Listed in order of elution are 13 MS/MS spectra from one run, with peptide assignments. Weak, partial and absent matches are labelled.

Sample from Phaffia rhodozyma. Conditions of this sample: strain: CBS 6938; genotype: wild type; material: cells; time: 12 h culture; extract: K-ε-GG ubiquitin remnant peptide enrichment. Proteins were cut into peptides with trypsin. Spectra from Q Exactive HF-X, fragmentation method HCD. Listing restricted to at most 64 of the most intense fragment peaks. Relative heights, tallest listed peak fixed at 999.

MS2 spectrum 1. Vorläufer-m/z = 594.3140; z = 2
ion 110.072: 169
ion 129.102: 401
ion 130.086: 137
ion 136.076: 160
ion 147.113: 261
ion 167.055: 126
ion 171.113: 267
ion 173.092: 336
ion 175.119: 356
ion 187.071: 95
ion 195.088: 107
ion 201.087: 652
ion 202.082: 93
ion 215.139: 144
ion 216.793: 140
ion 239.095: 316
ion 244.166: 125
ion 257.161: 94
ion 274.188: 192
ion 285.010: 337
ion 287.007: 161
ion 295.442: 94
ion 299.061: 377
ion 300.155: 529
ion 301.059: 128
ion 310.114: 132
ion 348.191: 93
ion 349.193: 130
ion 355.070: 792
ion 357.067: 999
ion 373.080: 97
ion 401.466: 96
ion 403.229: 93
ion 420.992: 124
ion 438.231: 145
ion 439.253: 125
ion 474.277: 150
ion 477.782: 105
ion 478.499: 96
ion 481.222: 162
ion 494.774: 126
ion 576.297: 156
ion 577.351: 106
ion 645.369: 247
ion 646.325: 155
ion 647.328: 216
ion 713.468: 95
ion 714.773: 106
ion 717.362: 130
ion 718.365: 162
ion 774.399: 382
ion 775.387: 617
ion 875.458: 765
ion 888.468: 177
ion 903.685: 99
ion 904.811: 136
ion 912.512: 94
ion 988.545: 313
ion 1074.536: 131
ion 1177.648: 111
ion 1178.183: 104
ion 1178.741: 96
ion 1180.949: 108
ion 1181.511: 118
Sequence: IGELGAGDGK[+114.0429]R as its M+1 isotope
Estimated confidence: high
Ions assigned:
175.12 y(1) +R
474.28 y(3) +GK[+114.0429]
646.33 y(5) +GD
717.36 y(6) +A
171.11 b(2) +IG
300.16 b(3) +E
647.33 y(5) M+1
718.37 y(6) M+1

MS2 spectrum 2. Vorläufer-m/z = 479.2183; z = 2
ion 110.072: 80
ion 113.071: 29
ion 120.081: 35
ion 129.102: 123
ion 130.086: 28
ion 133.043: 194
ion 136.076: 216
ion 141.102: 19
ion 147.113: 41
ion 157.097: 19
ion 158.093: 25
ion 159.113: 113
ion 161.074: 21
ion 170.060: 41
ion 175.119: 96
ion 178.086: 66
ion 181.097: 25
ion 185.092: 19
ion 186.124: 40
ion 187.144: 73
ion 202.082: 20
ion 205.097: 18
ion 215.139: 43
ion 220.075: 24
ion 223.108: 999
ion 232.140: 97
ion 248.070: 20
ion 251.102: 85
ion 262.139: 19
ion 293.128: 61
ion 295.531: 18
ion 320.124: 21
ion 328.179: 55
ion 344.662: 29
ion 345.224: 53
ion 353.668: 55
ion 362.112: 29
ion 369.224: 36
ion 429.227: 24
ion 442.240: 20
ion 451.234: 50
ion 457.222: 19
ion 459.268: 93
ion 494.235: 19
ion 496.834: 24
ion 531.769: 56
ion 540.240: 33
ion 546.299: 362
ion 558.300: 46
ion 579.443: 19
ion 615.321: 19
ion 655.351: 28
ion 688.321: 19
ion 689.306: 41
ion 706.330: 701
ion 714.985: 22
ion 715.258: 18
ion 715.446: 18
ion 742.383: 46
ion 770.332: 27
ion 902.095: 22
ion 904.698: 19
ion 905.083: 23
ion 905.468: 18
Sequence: SYC[+57.0215]SNLGR as its M+1 isotope
Estimated confidence: very high
Ions assigned:
175.12 y(1) +R
232.14 y(2) +G
345.22 y(3) +L
459.27 y(4) +N
546.30 y(5) +S
706.33 y(6) +C[+57.0215]
353.67 y(6) 2+
251.10 b(2) +SY
158.09 y(1)-NH3
442.24 y(4)-NH3
688.32 y(6)-H2O
689.31 y(6)-NH3
344.66 y(6)-H2O 2+
223.11 a(2)
202.08 internal SN
220.08 internal C[+57.0215]S-CO
248.07 internal C[+57.0215]S
362.11 internal C[+57.0215]SN
133.04 imm(C(cam))
136.08 imm(Y)

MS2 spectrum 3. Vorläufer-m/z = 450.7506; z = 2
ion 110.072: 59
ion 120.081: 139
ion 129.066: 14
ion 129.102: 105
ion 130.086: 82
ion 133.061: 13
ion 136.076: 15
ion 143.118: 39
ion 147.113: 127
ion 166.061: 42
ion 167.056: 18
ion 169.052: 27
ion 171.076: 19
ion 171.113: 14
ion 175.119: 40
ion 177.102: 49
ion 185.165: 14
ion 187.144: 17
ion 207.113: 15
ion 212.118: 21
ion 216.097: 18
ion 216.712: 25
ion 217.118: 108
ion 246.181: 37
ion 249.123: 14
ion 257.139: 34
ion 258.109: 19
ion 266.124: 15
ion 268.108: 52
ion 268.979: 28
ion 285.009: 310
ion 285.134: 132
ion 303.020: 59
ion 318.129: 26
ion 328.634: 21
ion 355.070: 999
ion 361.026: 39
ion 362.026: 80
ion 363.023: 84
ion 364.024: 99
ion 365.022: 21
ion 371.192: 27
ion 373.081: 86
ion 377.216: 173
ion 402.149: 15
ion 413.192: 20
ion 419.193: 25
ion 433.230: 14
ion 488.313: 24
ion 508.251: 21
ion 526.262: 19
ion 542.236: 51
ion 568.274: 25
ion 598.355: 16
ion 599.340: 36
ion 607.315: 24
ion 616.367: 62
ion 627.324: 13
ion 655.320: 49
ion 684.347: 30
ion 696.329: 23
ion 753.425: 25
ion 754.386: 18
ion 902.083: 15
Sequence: FHQELVK
Estimated confidence: very high
Ions assigned:
147.11 y(1) +K
246.18 y(2) +V
488.31 y(4) +EL
616.37 y(5) +Q
753.43 y(6) +H
377.22 y(6) 2+
285.13 b(2) +FH
413.19 b(3) +Q
542.24 b(4) +E
655.32 b(5) +L
754.39 b(6) +V
129.10 y(1)-H2O
130.09 y(1)-NH3
598.36 y(5)-H2O
599.34 y(5)-NH3
257.14 a(2)
627.32 a(5)
371.19 internal QEL
508.25 internal HQEL
110.07 imm(H)
120.08 imm(F)

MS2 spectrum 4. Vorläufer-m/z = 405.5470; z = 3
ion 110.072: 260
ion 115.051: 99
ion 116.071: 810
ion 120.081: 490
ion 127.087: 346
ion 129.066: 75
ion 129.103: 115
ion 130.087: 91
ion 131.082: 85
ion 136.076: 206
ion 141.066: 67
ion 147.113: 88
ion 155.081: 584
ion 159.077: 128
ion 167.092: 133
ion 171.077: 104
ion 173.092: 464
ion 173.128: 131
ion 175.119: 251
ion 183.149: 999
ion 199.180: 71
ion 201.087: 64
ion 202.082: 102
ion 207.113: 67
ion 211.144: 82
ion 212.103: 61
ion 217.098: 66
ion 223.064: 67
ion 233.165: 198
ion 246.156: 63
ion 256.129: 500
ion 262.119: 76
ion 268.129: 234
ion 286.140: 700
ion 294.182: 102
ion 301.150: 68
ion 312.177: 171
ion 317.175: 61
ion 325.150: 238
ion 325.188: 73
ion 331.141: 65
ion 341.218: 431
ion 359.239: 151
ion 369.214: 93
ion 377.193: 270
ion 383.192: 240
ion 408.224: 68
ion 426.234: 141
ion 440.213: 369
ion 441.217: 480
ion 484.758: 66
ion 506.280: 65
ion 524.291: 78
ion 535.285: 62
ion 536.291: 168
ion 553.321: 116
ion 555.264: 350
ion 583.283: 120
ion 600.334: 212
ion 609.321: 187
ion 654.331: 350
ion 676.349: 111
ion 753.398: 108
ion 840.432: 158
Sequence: IFNSVVNEHR
Estimated confidence: very high
Ions assigned:
175.12 y(1) +R
312.18 y(2) +H
441.22 y(3) +E
555.26 y(4) +N
654.33 y(5) +V
753.40 y(6) +V
840.43 y(7) +S
233.17 a(2)
301.15 internal NSV
110.07 imm(H)
120.08 imm(F)

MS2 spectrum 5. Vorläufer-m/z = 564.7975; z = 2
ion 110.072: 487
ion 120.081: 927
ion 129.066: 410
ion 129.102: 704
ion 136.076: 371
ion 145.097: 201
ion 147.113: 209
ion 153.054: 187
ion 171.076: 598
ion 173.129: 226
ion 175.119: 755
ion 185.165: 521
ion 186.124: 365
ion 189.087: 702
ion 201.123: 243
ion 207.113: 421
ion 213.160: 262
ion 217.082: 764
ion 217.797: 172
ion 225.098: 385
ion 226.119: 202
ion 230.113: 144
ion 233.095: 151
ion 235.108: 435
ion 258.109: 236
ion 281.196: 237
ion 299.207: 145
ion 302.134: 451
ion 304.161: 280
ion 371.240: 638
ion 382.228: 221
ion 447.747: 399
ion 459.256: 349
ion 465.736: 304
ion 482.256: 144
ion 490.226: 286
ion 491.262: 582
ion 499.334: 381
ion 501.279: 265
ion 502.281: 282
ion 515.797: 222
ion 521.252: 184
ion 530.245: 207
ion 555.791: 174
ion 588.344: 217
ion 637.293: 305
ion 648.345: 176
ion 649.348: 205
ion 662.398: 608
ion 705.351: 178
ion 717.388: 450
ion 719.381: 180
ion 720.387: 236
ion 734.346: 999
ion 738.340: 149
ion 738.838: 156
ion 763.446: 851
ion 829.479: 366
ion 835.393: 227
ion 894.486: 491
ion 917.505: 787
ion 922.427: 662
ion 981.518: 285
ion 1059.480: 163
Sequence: FSMTYKPVR
Estimated confidence: very high
Ions assigned:
175.12 y(1) +R
371.24 y(3) +PV
499.33 y(4) +K
662.40 y(5) +Y
763.45 y(6) +T
382.23 y(6) 2+
894.49 y(7) +M
447.75 y(7) 2+
981.52 y(8) +S
491.26 y(8) 2+
235.11 b(2) +FS
482.26 y(8)-H2O 2+
207.11 a(2)
555.79 p-H2O 2+
120.08 imm(F)
136.08 imm(Y)

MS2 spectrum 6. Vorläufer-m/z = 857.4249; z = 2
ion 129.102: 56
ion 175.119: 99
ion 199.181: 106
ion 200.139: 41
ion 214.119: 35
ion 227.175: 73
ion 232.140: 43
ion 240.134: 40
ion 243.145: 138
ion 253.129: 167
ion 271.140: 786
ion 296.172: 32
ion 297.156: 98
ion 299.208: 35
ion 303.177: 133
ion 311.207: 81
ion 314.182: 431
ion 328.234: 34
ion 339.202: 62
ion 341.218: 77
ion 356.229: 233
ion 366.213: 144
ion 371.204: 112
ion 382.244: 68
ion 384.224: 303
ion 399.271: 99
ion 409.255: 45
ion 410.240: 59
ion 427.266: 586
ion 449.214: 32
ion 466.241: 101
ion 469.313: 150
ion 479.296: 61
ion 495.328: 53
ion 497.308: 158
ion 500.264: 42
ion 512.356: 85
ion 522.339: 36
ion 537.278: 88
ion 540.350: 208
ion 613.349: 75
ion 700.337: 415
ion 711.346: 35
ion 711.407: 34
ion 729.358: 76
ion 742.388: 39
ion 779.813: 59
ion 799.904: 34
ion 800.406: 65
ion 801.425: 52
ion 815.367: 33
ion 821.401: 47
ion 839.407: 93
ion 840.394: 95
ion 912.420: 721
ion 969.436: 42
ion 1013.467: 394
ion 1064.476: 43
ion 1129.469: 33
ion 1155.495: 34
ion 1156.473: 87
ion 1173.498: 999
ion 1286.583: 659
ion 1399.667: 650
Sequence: AK[+114.0429]LIC[+57.0215]TPDYAYGAR as its M+1 isotope
Estimated confidence: very high
Ions assigned:
175.12 y(1) +R
303.18 y(3) +GA
466.24 y(4) +Y
537.28 y(5) +A
700.34 y(6) +Y
815.37 y(7) +D
912.42 y(8) +P
1013.47 y(9) +T
1173.50 y(10) +C[+57.0215]
1286.58 y(11) +I
1399.67 y(12) +L
821.40 y(13) 2+ +K[+114.0429]
314.18 b(2) +AK[+114.0429]
427.27 b(3) +L
540.35 b(4) +I
801.43 b(6) +C[+57.0215]T
449.21 y(4)-NH3
1155.50 y(10)-H2O
1156.47 y(10)-NH3
296.17 b(2)-H2O
297.16 b(2)-NH3
409.26 b(3)-H2O
410.24 b(3)-NH3
522.34 b(4)-H2O
399.27 a(3)
512.36 a(4)
199.18 internal LI-CO
227.18 internal LI
328.23 internal K[+114.0429]L-CO
356.23 internal K[+114.0429]L
469.31 internal K[+114.0429]LI

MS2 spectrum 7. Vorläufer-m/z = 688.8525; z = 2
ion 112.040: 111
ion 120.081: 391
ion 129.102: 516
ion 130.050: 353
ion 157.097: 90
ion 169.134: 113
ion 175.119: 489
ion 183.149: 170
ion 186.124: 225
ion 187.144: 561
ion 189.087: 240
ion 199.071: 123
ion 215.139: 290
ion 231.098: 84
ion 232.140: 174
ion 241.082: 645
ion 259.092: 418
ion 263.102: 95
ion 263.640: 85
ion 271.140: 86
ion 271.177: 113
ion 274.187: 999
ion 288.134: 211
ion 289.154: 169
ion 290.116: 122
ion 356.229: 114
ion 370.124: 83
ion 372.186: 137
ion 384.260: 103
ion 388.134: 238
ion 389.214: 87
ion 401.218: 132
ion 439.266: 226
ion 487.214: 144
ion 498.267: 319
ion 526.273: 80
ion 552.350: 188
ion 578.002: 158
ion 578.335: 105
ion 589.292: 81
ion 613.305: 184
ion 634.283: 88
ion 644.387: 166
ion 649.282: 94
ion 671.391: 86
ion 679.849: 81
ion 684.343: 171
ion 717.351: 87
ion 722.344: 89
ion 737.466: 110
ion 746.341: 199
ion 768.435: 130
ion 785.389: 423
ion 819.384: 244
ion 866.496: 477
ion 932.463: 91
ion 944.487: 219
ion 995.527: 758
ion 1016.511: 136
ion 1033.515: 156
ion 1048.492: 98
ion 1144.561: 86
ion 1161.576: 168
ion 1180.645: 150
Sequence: TLQTLGLEEESR as its M+1 isotope
Estimated confidence: moderate
Ions assigned:
175.12 y(1) +R
649.28 y(5)
819.38 y(7) +GL
932.46 y(8) +L
1033.52 y(9) +T
1161.58 y(10) +Q
215.14 b(2) +TL
187.14 a(2)
679.85 p-NH3 2+

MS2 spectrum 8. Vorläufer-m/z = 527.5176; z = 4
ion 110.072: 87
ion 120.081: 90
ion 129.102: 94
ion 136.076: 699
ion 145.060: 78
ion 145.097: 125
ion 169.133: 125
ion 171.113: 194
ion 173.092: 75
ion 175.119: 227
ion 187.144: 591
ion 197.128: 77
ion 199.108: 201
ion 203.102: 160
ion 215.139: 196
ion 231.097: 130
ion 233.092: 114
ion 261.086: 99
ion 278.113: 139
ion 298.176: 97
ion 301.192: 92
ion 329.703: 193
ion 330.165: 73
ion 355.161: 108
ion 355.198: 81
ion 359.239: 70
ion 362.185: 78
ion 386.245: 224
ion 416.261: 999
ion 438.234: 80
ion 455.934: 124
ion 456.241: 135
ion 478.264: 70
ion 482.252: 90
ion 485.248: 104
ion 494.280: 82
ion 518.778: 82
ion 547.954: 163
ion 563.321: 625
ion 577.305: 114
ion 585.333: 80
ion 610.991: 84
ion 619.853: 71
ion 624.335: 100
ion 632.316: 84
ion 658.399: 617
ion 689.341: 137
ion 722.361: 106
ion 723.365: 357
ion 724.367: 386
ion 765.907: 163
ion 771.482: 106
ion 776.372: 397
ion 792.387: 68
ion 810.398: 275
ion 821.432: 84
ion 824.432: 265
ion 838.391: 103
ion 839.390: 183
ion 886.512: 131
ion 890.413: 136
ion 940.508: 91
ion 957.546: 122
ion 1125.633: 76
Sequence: GSMTAQYEHTILLRPTC[+57.0215]K as its M+1 isotope
Estimated confidence: low
Ions assigned:
619.85 y(10) 2+
765.91 y(12) 2+ +YE
577.31 y(14) 3+ +AQ
610.99 y(15) 3+ +T
145.06 b(2) +GS
129.10 y(1)-H2O
110.07 imm(H)
136.08 imm(Y)

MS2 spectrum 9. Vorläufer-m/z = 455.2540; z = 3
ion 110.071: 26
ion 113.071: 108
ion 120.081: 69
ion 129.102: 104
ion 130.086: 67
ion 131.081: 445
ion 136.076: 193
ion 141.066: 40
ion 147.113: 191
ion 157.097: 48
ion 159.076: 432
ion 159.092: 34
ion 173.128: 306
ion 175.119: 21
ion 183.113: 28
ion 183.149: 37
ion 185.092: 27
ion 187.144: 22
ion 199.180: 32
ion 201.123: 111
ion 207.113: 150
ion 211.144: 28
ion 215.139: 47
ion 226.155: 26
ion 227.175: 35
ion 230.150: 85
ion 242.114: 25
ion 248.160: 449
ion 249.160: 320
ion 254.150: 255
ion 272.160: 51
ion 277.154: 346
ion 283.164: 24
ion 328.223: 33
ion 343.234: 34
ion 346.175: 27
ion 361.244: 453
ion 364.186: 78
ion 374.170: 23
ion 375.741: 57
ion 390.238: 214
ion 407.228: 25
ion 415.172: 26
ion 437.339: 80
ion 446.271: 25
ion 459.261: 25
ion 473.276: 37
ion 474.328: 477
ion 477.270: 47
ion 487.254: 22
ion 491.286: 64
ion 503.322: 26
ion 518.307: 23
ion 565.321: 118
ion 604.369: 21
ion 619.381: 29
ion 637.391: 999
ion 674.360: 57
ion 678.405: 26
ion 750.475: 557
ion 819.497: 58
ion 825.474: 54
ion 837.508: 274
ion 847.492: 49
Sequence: SPGSPIFLPHGVR
Estimated confidence: moderate
Ions assigned:
175.12 y(1) +R
565.32 y(5)
283.16 y(5) 2+
678.41 y(6) +L
825.47 y(7) +F
518.31 y(9) 2+ +PI
185.09 b(2) +SP
242.11 b(3) +G
157.10 a(2)
110.07 imm(H)
120.08 imm(F)

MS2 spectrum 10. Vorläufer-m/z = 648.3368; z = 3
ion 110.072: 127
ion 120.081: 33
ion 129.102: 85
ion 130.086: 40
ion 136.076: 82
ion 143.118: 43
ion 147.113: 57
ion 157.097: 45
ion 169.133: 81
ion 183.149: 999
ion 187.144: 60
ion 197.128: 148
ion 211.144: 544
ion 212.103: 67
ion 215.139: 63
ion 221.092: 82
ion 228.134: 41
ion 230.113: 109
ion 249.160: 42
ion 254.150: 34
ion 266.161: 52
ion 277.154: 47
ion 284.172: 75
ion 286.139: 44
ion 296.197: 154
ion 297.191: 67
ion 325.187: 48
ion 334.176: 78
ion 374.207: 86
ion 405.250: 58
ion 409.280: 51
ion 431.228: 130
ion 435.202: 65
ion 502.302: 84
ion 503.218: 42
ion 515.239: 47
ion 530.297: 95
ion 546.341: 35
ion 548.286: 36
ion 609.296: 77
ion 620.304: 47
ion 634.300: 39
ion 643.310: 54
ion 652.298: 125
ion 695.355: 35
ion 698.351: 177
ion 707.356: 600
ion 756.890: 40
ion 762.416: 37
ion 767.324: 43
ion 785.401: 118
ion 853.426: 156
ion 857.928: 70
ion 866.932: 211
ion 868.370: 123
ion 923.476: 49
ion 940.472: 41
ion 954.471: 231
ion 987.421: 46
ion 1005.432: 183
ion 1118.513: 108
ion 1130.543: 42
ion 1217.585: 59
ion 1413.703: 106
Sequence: PLYGVPVVLHTDHC[+57.0215]AHK
Estimated confidence: very high
Ions assigned:
147.11 y(1) +K
284.17 y(2) +H
515.24 y(4) +C[+57.0215]A
652.30 y(5) +H
767.32 y(6) +D
868.37 y(7) +T
1005.43 y(8) +H
503.22 y(8) 2+
1118.51 y(9) +L
1217.59 y(10) +V
609.30 y(10) 2+
1413.70 y(12) +PV
707.36 y(12) 2+
756.89 y(13) 2+ +V
785.40 y(14) 2+ +G
866.93 y(15) 2+ +Y
923.48 y(16) 2+ +L
211.14 b(2) +PL
374.21 b(3) +Y
431.23 b(4) +G
530.30 b(5) +V
129.10 y(1)-H2O
130.09 y(1)-NH3
266.16 y(2)-H2O
987.42 y(8)-H2O
698.35 y(12)-H2O 2+
857.93 y(15)-H2O 2+
183.15 a(2)
502.30 a(5)
157.10 internal GV
169.13 internal VP-CO
197.13 internal VP
221.09 internal YG
249.16 internal LY-CO
254.15 internal GVP
277.15 internal LY
296.20 internal VPV
334.18 internal LYG
409.28 internal PVVL
546.34 internal PVVLH
110.07 imm(H)
136.08 imm(Y)

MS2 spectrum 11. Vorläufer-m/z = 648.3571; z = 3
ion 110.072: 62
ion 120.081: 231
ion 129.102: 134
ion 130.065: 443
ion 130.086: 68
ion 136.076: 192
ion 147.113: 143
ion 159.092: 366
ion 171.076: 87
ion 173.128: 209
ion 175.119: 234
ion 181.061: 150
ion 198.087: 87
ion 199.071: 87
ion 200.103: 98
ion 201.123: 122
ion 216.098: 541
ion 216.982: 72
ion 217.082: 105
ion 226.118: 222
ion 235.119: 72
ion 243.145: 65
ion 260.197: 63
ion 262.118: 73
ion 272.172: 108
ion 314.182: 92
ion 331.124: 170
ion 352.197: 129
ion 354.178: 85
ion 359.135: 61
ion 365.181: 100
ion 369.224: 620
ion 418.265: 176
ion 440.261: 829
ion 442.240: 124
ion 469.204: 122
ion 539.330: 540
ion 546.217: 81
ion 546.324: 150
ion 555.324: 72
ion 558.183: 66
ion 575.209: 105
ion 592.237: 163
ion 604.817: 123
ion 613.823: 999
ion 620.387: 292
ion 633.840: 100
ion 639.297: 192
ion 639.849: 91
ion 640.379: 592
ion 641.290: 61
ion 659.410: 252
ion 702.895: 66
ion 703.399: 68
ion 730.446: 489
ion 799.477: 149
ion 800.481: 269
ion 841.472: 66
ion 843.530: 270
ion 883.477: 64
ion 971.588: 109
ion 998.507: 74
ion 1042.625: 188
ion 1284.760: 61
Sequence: SQTNDIK[+114.0429]AQIALQSALK
Estimated confidence: very high
Ions assigned:
147.11 y(1) +K
260.20 y(2) +L
418.27 y(4) +SA
546.32 y(5) +Q
659.41 y(6) +L
730.45 y(7) +A
843.53 y(8) +I
971.59 y(9) +Q
1042.63 y(10) +A
1284.76 y(11) +K[+114.0429]
216.10 b(2) +SQ
546.22 b(5) +TND
129.10 y(1)-H2O
130.09 y(1)-NH3
201.12 y(4)-NH3 2+
198.09 b(2)-H2O
199.07 b(2)-NH3
641.29 b(6)-H2O
331.12 internal TND
442.24 internal K[+114.0429]AQ
555.32 internal IK[+114.0429]AQ

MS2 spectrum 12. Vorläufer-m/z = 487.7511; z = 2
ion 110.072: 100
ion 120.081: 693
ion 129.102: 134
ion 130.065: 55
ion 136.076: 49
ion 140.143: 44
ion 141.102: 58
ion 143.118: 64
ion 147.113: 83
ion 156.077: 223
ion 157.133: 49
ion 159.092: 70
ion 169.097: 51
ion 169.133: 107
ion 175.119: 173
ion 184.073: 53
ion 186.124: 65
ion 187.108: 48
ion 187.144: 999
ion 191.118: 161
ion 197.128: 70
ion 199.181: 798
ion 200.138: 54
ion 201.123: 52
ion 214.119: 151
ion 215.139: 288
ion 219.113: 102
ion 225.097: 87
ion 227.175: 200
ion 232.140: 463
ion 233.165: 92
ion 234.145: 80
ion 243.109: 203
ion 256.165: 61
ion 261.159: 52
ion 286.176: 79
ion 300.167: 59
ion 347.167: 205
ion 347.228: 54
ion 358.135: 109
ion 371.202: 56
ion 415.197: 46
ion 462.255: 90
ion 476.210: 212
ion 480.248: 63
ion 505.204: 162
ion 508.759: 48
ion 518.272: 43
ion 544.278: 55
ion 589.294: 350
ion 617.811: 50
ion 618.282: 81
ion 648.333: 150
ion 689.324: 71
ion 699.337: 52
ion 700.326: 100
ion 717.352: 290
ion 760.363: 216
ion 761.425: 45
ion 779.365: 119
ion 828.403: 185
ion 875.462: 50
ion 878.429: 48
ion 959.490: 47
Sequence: TLAALFDSH
Estimated confidence: very high
Ions assigned:
156.08 y(1) +H
243.11 y(2) +S
358.14 y(3) +D
505.20 y(4) +F
618.28 y(5) +L
689.32 y(6) +A
760.36 y(7) +A
215.14 b(2) +TL
286.18 b(3) +A
225.10 y(2)-H2O
197.13 b(2)-H2O
187.14 a(2)
256.17 internal LAA
110.07 imm(H)
120.08 imm(F)

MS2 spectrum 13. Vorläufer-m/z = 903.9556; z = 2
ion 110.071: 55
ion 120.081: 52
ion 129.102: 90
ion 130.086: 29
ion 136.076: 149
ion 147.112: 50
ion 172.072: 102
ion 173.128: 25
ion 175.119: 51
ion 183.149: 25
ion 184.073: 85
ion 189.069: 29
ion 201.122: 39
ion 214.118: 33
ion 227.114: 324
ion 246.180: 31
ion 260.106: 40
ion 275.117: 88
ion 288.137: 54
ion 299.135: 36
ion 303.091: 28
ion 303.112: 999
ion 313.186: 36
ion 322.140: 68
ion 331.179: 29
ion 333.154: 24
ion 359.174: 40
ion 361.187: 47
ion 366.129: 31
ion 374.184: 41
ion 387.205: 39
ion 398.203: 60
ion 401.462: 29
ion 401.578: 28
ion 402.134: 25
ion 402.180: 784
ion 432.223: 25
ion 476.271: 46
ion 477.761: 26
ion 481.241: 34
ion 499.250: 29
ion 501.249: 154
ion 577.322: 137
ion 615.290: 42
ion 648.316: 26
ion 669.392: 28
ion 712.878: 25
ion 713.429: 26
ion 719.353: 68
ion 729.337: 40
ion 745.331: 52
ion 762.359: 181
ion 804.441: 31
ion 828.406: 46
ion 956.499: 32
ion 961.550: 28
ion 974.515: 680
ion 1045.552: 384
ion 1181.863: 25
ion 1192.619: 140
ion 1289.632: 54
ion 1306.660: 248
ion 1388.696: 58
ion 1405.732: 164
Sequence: [+43.0058]-AGMVVNFAPSNVTTEVK
Estimated confidence: high
Ions assigned:
147.11 y(1) +K
246.18 y(2) +V
476.27 y(4) +TE
577.32 y(5) +T
974.52 y(9)
1045.55 y(10) +A
1192.62 y(11) +F
1306.66 y(12) +N
1405.73 y(13) +V
172.07 b(2) +[+43.0058]-AG
303.11 b(3) +M
402.18 b(4) +V
501.25 b(5) +V
615.29 b(6) +N
762.36 b(7) +F
129.10 y(1)-H2O
130.09 y(1)-NH3
956.50 y(9)-H2O
1289.63 y(12)-NH3
1388.70 y(13)-NH3
745.33 b(7)-NH3
275.12 a(3)
374.18 a(4)
173.13 internal VT-CO
189.07 internal GM
201.12 internal VT
214.12 internal VN
288.14 internal GMV
299.14 internal PSN
313.19 internal VVN
333.15 internal NFA
361.19 internal VNF
387.21 internal GMVV
398.20 internal PSNV
432.22 internal VNFA
499.25 internal PSNVT
120.08 imm(F)